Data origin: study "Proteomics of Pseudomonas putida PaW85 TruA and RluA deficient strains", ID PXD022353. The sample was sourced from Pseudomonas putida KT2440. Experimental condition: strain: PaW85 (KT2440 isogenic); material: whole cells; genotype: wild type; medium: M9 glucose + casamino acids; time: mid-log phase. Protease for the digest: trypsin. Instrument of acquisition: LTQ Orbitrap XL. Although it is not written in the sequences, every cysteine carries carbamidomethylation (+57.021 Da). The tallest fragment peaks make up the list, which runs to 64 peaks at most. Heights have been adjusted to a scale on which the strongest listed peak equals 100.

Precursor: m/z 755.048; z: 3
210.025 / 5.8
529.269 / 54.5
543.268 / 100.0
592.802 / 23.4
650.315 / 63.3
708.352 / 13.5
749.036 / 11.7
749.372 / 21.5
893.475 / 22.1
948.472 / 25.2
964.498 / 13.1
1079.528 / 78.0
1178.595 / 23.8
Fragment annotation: 708.352 (y6), 893.475 (y8), 964.498 (y9), 1079.528 (y10), 1178.595 (y11), 948.472 (b8), 543.268 (b9^2), 592.802 (b10^2), 650.315 (b11^2), 749.036 (prec-H2O^3), 749.372 (prec-NH3^3)
Interpretation: YRNIGICAHVDAGKTTTTER
Estimated probability: 0.90
Modified residues: only the fixed ones; Formula: C94H155N31O32S; Monoisotopic mass: 2262.1175 Da; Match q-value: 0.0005; Taxon: Pseudomonas putida; Precursor neutral mass: 2262.122 Da; Order taken from the database: Y1-A8, G13-K14, T15-R20